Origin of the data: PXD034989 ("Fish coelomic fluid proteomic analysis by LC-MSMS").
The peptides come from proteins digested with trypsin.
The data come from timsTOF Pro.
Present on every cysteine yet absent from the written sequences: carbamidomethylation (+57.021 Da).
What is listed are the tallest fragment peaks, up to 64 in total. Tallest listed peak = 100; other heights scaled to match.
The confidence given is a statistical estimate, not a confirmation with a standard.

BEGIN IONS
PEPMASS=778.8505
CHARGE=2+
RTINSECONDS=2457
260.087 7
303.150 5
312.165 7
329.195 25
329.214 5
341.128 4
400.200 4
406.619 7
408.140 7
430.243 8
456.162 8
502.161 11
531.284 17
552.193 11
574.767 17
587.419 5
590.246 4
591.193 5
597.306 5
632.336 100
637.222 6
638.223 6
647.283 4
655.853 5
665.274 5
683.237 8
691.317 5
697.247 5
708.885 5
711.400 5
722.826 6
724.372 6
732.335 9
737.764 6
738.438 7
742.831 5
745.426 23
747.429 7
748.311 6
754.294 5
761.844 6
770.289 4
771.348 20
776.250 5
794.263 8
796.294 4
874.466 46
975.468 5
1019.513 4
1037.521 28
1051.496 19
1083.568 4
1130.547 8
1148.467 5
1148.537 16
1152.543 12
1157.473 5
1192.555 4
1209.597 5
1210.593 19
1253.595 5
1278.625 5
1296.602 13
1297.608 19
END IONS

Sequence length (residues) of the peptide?
It has 14 residues.

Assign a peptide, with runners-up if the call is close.
EMSGDYELTTTPGR, 99%

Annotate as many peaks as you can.
internal-SGD	260.09
y3-NH3	312.17
y3	329.20
internal-DYE	408.14
y4	430.24
b5-H2O	502.16
y5	531.28
y6	632.34
b6	683.24
y7	745.43
b7-H2O	794.26
y8	874.47
y9-H2O	1019.51
y9	1037.52
y10	1152.54
y11-NH3	1192.56
y11	1209.60
y12	1296.60
y12 13C	1297.61

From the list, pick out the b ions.
b6.

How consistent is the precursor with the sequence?
The calculated m/z comes out at 778.8485, for an error of +2.6 ppm.

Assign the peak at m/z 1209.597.
The identity of the m/z 1209.597 peak is y11: the last 11 residues (GDYELTTTPGR), charge 1+.

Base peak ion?
The ion y6 gives the peak at m/z 632.336; it corresponds to the last 6 residues (TTTPGR), charge 1+.